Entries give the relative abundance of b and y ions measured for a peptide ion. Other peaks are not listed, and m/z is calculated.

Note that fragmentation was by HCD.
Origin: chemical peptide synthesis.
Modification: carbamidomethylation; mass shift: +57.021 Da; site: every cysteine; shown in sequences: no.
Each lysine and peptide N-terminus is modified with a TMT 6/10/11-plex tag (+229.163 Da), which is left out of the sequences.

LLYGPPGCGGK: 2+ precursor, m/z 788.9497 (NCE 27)
```
343.254; 83 b1+
376.276; 8 y1+
402.715; 2 y6++
433.297; 5 y2+
451.242; 37 y7++
456.338; 100 b2+
479.753; 11 y8++
490.319; 15 y3+
561.284; 4 y9++
617.826; 9 y10++
619.402; 94 b3+
650.349; 8 y4+
676.423; 87 b4+
707.371; 10 y5+
773.476; 11 b5+
804.424; 30 y6+
901.476; 85 y7+
927.550; 3 b7+
958.498; 92 y8+
1087.581; 6 b8+
1121.561; 52 y9+
1144.602; 2 b9+
1201.624; 3 b10+
1234.645; 31 y10+
```

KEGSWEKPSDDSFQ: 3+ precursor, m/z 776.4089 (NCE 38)
```
147.076; 100 y1+
294.145; 33 y2+
294.218; 12 b1++
358.739; 40 b2++
387.250; 15 b3++
430.766; 28 b4++
523.805; 25 b5++
587.428; 23 b1+
588.327; 45 b6++
716.471; 15 b2+
766.956; 85 b7++
773.492; 5 b3+
795.316; 23 y7+
858.998; 5 b9++
860.524; 15 b4+
916.511; 25 b10++
974.025; 55 b11++
1017.541; 25 b12++
1046.604; 8 b5+
1091.075; 5 b13++
1152.573; 10 y8+
1175.646; 30 b6+
```

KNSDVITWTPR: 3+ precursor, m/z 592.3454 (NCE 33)
```
175.119; 8 y1+
272.172; 9 y2+
294.218; 6 b1++
351.239; 5 b2++
373.219; 4 y3+
394.755; 5 b3++
452.269; 100 b4++
501.803; 26 b5++
558.345; 21 b6++
559.299; 5 y4+
608.869; 28 b7++
660.346; 13 y5+
701.908; 5 b8++
752.432; 6 b9++
773.430; 12 y6+
800.959; 4 b10++
872.499; 15 y7+
903.530; 2 b4+
987.526; 2 y8+
1002.598; 2 b5+
1074.558; 1 y9+
1115.682; 1 b6+
1188.601; 2 y10+
```